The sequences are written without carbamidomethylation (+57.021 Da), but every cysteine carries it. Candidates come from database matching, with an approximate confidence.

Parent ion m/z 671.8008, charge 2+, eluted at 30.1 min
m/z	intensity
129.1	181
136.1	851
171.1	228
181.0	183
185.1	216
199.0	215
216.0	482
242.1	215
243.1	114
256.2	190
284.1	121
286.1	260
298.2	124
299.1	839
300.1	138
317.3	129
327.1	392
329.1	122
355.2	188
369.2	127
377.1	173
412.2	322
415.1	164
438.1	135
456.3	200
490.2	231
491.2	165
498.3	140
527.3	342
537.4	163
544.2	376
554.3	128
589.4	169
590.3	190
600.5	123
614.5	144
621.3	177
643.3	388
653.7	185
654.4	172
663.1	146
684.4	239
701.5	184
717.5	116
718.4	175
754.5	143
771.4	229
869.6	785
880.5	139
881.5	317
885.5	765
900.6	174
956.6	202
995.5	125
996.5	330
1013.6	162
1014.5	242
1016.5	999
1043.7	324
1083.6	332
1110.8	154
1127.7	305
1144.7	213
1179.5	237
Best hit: YYMNQVEETR(+10)
Confidence: secure
Also possible: -
Calculated mass: 1341.5899 Da
Intensity explained: 31%
Bond coverage: 9 of 9
Source protein: Thimet oligopeptidase (THOP1, P52888)
Residues: 339-348
Organism: Homo sapiens
Measured neutral mass: 1341.587 Da
Residues whose order the peaks leave open: none
Fragment annotation:
ion	m/z
y1	185.1
y2	286.1
y3	415.1
y4	544.2
y5	643.3
y6	771.4
y7	885.5
y8	1016.5
y9	1179.5
y9 2+	590.3
b2	327.1
a2	299.1

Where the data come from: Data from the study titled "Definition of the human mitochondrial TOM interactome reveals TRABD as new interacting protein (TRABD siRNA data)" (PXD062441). Sample from Homo sapiens. Experimental condition: strain: HEK293 Flp-In T-REx; material: whole cell lysate; medium: SILAC DMEM high glucose with 10% dialyzed FBS; time: 72 h after siRNA transfection; silac mix: TRABD siRNA versus non-targeting siRNA. Protein digestion was performed with trypsin. Acquisition details: instrument Orbitrap Ascend, fragmentation HCD. MS2 resolution: low (0.5 m/z tolerance).